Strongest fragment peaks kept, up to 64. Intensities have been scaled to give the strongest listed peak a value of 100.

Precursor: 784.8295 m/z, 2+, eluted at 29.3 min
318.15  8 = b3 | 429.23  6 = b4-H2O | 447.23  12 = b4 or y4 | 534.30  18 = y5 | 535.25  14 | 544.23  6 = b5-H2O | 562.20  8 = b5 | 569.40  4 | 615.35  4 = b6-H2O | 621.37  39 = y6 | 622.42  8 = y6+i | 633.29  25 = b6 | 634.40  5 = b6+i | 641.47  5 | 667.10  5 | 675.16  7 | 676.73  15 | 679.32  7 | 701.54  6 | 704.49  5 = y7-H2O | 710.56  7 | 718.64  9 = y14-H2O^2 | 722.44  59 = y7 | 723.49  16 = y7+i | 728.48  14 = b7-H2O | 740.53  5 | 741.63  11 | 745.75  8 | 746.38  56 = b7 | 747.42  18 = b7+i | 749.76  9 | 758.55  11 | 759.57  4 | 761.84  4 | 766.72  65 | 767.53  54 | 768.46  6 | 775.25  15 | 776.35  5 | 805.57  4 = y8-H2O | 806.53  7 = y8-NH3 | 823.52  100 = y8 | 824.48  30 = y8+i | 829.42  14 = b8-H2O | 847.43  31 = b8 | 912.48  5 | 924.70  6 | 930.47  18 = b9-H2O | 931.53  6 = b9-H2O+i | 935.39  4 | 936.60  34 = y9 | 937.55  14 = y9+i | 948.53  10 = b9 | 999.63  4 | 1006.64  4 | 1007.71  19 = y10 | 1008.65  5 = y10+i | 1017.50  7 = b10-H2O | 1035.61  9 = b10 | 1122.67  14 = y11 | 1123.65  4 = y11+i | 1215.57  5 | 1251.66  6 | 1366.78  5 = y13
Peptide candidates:
  DSDEDALTTSSENGK [0.99]
Modifications: none
Elemental formula: C60H97N17O32
Error: -2.6 ppm
Share of listed intensity explained: 68%
Bond coverage: 9 of 14
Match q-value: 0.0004
Protein: ABC-type Na+ efflux pump, permease component (SAMN02745229_03654, A0A1M6E468)
Position in protein: 448-462
Organism: Butyrivibrio fibrisolvens
Measured neutral mass: 1567.644 Da
Stretches of unproven order: D1-S2, S11-K15

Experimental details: Digest: trypsin. MS/MS fragmentation: CID. Fragment m/z values are accurate only to about 0.5.